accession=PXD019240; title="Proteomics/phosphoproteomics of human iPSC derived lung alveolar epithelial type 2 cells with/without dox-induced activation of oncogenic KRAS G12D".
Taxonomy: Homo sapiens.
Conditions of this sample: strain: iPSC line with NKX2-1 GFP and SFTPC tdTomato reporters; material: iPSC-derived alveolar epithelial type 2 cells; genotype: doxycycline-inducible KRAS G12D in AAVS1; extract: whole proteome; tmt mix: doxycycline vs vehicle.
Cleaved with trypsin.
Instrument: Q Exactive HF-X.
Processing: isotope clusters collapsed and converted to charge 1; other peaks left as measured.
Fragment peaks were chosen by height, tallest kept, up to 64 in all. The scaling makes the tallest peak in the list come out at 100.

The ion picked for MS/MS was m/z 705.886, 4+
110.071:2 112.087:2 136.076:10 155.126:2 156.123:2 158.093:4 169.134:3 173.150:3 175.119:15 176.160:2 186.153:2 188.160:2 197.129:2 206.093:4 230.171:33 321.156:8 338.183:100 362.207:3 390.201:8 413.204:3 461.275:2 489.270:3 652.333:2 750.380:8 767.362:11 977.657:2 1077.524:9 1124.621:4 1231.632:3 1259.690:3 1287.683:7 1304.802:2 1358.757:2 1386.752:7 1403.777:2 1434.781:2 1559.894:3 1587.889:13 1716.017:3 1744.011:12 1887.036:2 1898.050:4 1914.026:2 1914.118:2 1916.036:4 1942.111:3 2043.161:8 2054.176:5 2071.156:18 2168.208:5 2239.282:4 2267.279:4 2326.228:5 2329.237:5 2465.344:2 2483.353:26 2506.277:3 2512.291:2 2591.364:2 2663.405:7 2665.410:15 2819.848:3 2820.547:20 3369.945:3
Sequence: (tmt)-C(cam)VYDK(tmt)YVK(tmt)PTEPVTDYR (high, 99%)
Elemental formula: C120[13C]12H205N26[15N]3O36S | Monoisotopic mass: 2819.5136 Da | Intensity explained: 75% | Backbone bonds with an ion: 14 of 16
Fragment ions: 175.119: y1; 338.183: y2; 750.380: y6; 1077.524: y9; 1434.781: y10; 2054.176: y13; 390.201: b1; 489.270: b2; 652.333: b3; 767.362: b4; 1124.621: b5; 1287.683: b6; 1386.752: b7; 1744.011: b8; 1942.111: b10; 2071.156: b11; 2168.208: b12; 2267.279: b13; 2483.353: b15; 158.093: y1-NH3; 321.156: y2-NH3; 2465.344: b15-H2O; 362.207: a1; 461.275: a2; 1259.690: a6; 1358.757: a7; 1716.017: a8; 1914.118: a10; 2043.161: a11; 2239.282: a13; 169.134: internal-PV-CO; 197.129: internal-PV; 413.204: internal-PVTD; 977.657: internal-K(tmt)YVK(tmt); 112.087: R-NH3 immonium; 136.076: Y immonium; 230.171: whole tag